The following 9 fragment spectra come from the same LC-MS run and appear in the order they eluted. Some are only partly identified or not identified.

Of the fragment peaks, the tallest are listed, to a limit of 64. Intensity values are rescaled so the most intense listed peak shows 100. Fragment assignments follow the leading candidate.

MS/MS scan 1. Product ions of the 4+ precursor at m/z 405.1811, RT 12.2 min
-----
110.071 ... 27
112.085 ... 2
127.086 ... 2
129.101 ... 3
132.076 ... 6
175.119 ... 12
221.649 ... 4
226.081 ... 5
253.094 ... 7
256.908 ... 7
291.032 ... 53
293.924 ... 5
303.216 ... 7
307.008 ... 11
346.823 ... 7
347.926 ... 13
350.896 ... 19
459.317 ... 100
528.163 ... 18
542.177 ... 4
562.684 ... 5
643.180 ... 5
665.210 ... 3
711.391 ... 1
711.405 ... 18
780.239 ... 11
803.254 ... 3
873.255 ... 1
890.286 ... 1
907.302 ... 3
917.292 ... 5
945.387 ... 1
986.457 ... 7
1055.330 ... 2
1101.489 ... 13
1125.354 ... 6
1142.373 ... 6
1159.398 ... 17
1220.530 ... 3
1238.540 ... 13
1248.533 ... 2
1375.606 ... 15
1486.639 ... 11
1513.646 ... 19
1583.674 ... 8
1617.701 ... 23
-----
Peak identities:
110.071	imm(H)
175.119	y_1
221.649	y_3-NH3^2+
226.081	b_2-NH3
253.094	int(HD)
459.317	y_3
711.405	y_5
890.286	b_7-NH3
907.302	b_7
986.457	y_7
1101.489	y_8
1142.373	b_9-NH3
1159.398	b_9
1220.530	y_9-H2O
1238.540	y_9
1375.606	y_10
1486.639	y_11-NH3
1617.701	parent
Matches: {"NQHHDC[Carbamidomethyl]DHDKRR": 0.95}
PTMs: carbamidomethylation on C6 | Formula: C62H96N28O22S | Matched intensity: 55%

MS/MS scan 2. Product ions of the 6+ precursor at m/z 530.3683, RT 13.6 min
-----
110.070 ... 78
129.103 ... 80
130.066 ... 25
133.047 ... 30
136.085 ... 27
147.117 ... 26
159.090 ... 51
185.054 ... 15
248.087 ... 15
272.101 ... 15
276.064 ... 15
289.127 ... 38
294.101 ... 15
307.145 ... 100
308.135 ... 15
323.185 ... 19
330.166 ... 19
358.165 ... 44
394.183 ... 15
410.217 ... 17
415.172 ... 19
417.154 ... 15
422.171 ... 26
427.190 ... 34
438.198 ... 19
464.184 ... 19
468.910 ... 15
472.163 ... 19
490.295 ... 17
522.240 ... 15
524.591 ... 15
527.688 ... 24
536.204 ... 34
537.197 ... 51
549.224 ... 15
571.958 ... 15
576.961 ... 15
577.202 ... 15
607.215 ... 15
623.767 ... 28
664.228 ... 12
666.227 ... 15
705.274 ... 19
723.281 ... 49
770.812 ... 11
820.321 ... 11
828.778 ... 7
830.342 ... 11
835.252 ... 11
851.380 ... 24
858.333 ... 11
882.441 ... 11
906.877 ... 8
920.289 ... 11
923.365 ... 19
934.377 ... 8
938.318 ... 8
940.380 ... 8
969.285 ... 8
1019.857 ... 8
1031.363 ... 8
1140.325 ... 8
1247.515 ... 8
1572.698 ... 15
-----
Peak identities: no assignments
Matches: unknown

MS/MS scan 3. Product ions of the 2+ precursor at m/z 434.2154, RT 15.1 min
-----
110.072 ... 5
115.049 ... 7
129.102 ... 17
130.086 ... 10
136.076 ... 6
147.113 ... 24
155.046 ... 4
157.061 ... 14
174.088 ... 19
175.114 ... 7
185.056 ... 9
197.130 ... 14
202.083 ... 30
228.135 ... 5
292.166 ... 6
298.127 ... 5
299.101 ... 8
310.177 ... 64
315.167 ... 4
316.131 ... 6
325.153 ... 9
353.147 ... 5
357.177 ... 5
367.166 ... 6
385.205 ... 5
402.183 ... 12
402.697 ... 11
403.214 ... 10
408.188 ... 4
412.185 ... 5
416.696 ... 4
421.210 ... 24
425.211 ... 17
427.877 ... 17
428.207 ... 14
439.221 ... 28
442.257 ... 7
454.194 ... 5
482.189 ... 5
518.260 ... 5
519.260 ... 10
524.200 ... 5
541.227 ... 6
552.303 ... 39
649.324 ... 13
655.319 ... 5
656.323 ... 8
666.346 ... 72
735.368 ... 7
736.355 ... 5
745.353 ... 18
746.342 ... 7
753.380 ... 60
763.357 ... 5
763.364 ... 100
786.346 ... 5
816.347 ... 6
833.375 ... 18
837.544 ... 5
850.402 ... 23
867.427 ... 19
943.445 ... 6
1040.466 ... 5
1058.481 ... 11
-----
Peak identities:
129.102	y_1-H2O
130.086	y_1-NH3
136.076	imm(Y)
147.113	y_1
174.088	a_2
185.056	b_2-NH3
202.083	b_2
228.135	int(NL)
292.166	y_2-H2O
299.101	b_3-NH3
310.177	y_2
315.167	int(SNL)
357.177	int(NLE)
412.185	b_4-NH3
421.210	y_3-H2O
425.211	parent-H2O^2+
439.221	y_3
541.227	b_5-NH3
552.303	y_4
649.324	y_5-NH3
666.346	y_5
735.368	y_6-H2O
736.355	y_6-NH3
753.380	y_6
867.427	parent
Matches: {"NSNLEYK": 0.99}
PTMs: none | Formula: C37H58N10O14 | Matched intensity: 54%

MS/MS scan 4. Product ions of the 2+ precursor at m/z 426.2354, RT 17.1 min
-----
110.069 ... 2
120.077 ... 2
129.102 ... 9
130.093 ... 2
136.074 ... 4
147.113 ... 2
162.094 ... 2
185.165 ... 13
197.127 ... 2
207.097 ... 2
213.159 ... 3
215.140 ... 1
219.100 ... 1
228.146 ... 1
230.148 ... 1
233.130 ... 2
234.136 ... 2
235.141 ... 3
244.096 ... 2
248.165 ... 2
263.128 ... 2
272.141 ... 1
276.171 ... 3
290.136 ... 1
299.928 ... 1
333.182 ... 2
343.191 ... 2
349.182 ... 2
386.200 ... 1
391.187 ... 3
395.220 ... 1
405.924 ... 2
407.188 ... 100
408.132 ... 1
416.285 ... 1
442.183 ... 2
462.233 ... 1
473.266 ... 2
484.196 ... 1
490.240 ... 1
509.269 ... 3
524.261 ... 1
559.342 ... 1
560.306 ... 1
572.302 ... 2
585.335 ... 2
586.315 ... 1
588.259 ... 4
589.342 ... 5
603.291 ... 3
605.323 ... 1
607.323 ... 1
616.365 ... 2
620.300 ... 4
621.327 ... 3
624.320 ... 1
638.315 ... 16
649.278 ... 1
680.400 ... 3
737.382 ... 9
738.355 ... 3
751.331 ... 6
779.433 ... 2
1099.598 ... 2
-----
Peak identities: no assignments
Matches: not identified

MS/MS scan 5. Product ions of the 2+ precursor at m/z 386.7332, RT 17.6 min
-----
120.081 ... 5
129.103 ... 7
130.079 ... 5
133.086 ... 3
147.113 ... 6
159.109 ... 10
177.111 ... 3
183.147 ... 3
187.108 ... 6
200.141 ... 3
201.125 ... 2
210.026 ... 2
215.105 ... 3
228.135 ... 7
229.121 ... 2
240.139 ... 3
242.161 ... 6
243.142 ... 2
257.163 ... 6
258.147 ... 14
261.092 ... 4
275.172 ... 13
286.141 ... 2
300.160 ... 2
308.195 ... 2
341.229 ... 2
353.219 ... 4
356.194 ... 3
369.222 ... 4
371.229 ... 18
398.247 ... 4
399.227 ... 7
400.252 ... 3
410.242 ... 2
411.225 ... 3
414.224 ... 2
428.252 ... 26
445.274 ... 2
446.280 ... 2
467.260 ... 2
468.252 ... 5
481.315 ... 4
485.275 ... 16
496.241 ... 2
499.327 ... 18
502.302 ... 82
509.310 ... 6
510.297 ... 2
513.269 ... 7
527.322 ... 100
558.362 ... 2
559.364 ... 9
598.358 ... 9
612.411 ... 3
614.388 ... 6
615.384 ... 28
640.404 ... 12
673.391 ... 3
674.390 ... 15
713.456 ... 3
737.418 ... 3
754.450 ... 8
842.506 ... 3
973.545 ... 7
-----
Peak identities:
129.103	a_2
147.113	y_1
257.163	y_2-H2O
258.147	a_3
275.172	y_2
286.141	b_3
371.229	a_4
399.227	b_4
598.358	y_5-H2O
673.391	y_6
Matches: {"VGELVQK": 0.65, "VDLANIK": 0.20}
More than one sequence is compatible with the scan.

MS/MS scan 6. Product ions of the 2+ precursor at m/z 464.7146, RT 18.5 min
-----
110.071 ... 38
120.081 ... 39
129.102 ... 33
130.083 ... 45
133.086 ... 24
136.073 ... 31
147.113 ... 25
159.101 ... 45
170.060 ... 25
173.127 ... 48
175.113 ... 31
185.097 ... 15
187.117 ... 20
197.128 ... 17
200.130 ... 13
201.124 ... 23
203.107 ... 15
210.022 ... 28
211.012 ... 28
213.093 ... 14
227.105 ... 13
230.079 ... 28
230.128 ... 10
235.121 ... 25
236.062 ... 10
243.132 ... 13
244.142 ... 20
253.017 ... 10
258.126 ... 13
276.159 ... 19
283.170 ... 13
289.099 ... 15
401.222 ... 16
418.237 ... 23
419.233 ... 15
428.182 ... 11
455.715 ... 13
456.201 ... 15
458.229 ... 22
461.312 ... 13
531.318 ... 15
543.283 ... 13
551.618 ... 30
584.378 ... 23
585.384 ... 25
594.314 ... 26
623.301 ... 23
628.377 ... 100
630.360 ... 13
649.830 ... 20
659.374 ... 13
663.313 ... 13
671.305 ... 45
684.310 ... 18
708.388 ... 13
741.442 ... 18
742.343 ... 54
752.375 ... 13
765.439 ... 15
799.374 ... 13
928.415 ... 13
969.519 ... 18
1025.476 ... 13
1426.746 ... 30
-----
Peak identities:
129.102	y_1-H2O
136.073	imm(Y)
147.113	y_1
230.128	a_2
258.126	b_2
276.159	y_2
455.715	parent-H2O^2+
456.201	parent-NH3^2+
671.305	y_5
742.343	y_6
Matches: {"WAYMTEK": 0.50}

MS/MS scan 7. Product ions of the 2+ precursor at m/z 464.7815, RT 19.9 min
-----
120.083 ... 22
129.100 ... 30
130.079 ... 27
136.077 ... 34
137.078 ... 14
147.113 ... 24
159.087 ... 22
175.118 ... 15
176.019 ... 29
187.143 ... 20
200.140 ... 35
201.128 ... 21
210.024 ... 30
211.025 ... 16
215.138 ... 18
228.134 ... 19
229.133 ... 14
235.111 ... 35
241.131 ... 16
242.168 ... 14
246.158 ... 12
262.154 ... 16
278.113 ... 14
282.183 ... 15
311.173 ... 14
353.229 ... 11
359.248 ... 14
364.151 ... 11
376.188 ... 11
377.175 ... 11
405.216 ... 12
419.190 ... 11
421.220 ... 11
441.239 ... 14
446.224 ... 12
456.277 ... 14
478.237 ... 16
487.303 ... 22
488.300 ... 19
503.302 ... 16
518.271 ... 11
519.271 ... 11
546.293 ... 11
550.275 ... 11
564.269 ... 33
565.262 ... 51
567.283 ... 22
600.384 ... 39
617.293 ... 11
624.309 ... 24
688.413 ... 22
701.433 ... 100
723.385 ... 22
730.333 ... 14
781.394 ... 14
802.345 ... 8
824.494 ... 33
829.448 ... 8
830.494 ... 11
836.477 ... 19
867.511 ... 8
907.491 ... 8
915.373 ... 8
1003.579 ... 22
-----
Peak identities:
175.118	y_1
200.140	a_2
228.134	b_2
229.133	y_2-NH3
246.158	y_2
311.173	b_3-H2O
456.277	parent-NH3^2+
487.303	y_4
600.384	y_5
701.433	y_6
Matches: {"NLTLQIAR": 0.85}
PTMs: none | Formula: C40H73N13O12 | Matched intensity: 23%

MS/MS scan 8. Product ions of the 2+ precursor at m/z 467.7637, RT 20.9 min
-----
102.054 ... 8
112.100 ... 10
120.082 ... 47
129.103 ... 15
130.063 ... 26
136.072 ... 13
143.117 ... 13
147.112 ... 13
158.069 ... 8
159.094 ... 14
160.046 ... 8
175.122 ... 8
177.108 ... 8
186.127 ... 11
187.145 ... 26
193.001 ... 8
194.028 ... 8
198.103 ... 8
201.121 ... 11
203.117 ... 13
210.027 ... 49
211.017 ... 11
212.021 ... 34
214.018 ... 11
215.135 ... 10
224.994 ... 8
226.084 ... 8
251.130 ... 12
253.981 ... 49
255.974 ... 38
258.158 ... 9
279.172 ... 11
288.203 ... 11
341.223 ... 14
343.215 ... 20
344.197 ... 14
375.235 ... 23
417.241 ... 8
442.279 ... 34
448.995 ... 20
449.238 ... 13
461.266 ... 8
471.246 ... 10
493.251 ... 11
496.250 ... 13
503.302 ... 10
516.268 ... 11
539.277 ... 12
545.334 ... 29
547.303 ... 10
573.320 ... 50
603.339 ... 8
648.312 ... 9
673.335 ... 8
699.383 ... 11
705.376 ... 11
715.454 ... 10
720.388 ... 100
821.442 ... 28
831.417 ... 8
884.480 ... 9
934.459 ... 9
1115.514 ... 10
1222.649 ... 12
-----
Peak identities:
120.082	imm(F)
175.122	y_1
187.145	a_2
343.215	y_3
344.197	b_3-H2O
442.279	y_4
493.251	b_4
573.320	y_5
720.388	y_6
821.442	y_7
Matches: {"LTFMVPAR": 0.98}
PTMs: none | Formula: C43H71N11O10S | Matched intensity: 31%

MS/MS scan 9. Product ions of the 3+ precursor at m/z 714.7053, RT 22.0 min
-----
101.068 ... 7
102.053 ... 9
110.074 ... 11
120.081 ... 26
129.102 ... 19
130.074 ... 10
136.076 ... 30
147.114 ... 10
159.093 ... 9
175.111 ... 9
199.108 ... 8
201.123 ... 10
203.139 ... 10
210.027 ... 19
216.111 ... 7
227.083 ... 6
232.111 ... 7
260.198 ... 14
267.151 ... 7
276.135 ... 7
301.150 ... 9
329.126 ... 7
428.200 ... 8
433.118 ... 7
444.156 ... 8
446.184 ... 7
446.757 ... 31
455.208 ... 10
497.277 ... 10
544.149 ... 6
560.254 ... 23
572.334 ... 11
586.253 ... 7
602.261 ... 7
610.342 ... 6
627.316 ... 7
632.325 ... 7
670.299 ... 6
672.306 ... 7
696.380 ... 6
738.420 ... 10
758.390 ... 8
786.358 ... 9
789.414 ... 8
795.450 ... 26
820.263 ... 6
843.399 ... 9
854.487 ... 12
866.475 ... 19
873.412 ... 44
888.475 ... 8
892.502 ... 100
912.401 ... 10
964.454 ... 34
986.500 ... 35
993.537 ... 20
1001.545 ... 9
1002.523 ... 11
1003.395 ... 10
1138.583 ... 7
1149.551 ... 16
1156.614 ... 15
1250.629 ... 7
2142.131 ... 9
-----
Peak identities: no assignments
Matches: unknown

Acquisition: Organism: Bacillus thuringiensis. The study tested the toxicity of Bacillus thuringiensis crystal proteins (Cry5, Cry21, App6, Xpp55) against the root-knot nematodes Meloidogyne javanica and M. incognita, in vitro and in planta with wild Bt strains. A single proteomic run was acquired, probably to identify the crystal proteins of a Bt strain. Digestion enzyme: trypsin. Instrument: TripleTOF 6600.